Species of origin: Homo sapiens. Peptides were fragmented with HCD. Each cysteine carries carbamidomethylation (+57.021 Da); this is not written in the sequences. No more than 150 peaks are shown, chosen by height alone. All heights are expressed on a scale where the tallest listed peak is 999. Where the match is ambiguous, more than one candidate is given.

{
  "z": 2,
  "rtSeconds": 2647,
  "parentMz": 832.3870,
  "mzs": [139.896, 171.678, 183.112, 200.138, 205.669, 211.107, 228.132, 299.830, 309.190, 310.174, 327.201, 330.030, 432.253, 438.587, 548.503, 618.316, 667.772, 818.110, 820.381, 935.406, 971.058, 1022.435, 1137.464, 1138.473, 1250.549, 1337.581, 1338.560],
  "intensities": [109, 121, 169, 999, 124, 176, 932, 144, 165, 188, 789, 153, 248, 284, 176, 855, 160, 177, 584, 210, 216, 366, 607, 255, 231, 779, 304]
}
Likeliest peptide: NLVSLDSDSDGELGSR
Est. probability: 99%
Mods: none
Backbone bonds with an ion: 9 of 15
Protein match: Protein FAM219B (FAM219B, Q5XKK7)
Residues: 119-134
Taxon: Homo sapiens
Order taken from the database: N1-L2, S9-D10, G11-E12, L13-R16
Labelled peaks: 200.138 a2, 211.107 b2-NH3, 228.132 b2, 309.190 b3-H2O, 310.174 b3-NH3, 327.201 b3, 432.253 y4, 618.316 y6, 820.381 y8, 935.406 y9, 1022.435 y10, 1137.464 y11, 1138.473 y11 isotope, 1250.549 y12, 1337.581 y13